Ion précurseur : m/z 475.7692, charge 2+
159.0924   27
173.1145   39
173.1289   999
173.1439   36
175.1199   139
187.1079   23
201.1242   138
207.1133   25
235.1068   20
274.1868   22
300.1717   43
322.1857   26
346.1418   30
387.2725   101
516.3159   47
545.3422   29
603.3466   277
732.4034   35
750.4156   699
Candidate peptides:
1) SLFSEIVR [fairly high, 95%]
PTMs: none; Calculated mass: 949.5233 Da; Bonds covered: 6 of 7; Residues the ladder does not order: S1-L2
Matched peaks: 175.1199 is y1 | 274.1868 is y2 | 387.2725 is y3 | 516.3159 is y4 | 603.3466 is y5 | 750.4156 is y6 | 201.1242 is b2 | 732.4034 is y6-H2O | 173.1289 is a2 | 207.1133 is int(FS-CO) | 235.1068 is int(FS)

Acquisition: Digestion enzyme: trypsin. Spectra were acquired on Q Exactive.